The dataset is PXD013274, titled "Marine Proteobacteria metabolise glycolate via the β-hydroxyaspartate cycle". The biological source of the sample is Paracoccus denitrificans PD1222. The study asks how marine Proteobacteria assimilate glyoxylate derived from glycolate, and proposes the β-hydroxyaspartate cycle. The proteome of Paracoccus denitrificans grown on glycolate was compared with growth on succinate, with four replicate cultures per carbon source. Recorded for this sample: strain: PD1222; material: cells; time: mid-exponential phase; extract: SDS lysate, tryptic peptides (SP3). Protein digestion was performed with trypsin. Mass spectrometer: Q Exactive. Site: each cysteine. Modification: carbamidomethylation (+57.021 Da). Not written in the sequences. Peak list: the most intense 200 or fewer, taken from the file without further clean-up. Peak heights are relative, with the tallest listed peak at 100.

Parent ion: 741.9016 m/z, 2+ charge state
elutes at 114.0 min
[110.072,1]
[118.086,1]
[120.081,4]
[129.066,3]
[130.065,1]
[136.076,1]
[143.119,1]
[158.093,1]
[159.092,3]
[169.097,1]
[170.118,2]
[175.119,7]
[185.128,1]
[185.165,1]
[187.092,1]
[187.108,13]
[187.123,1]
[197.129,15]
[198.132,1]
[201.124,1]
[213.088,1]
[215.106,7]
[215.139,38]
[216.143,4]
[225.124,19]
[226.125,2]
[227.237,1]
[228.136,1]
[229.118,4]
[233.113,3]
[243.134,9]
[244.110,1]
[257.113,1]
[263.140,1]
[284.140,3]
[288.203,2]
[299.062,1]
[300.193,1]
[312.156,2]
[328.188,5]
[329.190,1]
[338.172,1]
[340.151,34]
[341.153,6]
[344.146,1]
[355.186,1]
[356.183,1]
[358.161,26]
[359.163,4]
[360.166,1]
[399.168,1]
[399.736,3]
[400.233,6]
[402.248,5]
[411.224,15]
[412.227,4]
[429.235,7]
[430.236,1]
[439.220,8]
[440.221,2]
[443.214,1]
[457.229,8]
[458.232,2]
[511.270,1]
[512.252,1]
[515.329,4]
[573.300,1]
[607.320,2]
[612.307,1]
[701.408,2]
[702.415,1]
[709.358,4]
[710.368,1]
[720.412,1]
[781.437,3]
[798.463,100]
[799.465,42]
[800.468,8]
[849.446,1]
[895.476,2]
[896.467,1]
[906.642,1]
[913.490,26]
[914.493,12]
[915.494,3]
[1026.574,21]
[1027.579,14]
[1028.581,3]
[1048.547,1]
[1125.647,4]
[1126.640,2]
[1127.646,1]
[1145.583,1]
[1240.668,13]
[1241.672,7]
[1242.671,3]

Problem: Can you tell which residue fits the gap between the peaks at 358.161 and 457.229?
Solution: Gap of 99.068 observed, consistent with residue mass 99.068 for valine (V).

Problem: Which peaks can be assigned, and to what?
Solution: y1-NH3 158.093 | imm(W) 159.092 | y1 175.119 | int. ID-CO 201.124 | int. DP 213.088 | a2 215.139 | a2 iso1 216.143 | b2-H2O 225.124 | b2-H2O iso1 226.125 | int. LN 228.136 | int. ID 229.118 | b2 243.134 | int. PW 284.140 | y2 288.203 | int. IDV 328.188 | int. IDV iso1 329.190 | b3-H2O 340.151 | b3-H2O iso1 341.153 | b3 358.161 | b3 iso1 359.163 | b3 iso2 360.166 | int. DPW 399.168 | y6(2+) 399.736 | y3 402.248 | a4 429.235 | a4 iso1 430.236 | b4-H2O 439.220 | b4-H2O iso1 440.221 | int. DVID 443.214 | b4 457.229 | b4 iso1 458.232 | int. PWLN 511.270 | int. IDPW 512.252 | y4 515.329 | y5 701.408 | y5 iso1 702.415 | y6-NH3 781.437 | y6 798.463 | y6 iso1 799.465 | y6 iso2 800.468 | y7-H2O 895.476 | y7-NH3 896.467 | y7 913.490 | y7 iso1 914.493 | y7 iso2 915.494 | y8 1026.574 | y8 iso1 1027.579 | y8 iso2 1028.581 | y9 1125.647 | y10 1240.668 | y10 iso1 1241.672 | y10 iso2 1242.671

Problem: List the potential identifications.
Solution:
1) EIDVIDPWLNLR 99%